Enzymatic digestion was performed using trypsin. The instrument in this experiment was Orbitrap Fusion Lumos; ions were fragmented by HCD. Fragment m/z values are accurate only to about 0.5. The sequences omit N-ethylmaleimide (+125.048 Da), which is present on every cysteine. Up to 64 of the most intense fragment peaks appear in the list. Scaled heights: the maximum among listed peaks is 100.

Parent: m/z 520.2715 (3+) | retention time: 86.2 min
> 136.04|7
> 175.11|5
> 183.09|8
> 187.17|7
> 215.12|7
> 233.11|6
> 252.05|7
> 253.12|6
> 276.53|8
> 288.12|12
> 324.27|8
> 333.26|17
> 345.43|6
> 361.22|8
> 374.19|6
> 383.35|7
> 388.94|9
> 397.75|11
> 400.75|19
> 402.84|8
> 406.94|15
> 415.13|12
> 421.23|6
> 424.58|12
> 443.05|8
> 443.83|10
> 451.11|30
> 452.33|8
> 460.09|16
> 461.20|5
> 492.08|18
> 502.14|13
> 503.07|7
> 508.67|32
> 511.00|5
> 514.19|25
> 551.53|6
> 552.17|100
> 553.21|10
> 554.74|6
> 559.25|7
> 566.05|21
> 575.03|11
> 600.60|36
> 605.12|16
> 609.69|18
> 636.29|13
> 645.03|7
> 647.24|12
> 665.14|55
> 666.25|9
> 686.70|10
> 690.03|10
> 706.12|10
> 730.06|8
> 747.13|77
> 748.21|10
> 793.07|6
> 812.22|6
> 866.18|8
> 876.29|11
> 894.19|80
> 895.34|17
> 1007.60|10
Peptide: RGFVDDGFLTYIR (0.99)
Molecular formula: C72H107N19O20
Neutral mass: 1557.793 Da
Order taken from the database: R1-V4, I12-R13
Annotated peaks: {"136.04": "Imm-Y", "276.53": "y4++", "288.12": "y2 or b5++", "333.26": "y5++", "345.43": "b6++", "374.19": "b7++", "397.75": "y6-H2O++", "406.94": "y6++", "443.05": "b4-NH3", "451.11": "y3", "460.09": "b4", "461.20": "b4 13C", "514.19": "p-H2O+++", "552.17": "y4", "553.21": "y4 13C", "554.74": "b10++", "575.03": "b5", "636.29": "b11++", "647.24": "y5-H2O", "665.14": "y5", "666.25": "y5 13C", "690.03": "b6", "747.13": "b7", "748.21": "b7 13C", "812.22": "y6", "894.19": "b8", "895.34": "b8 13C"}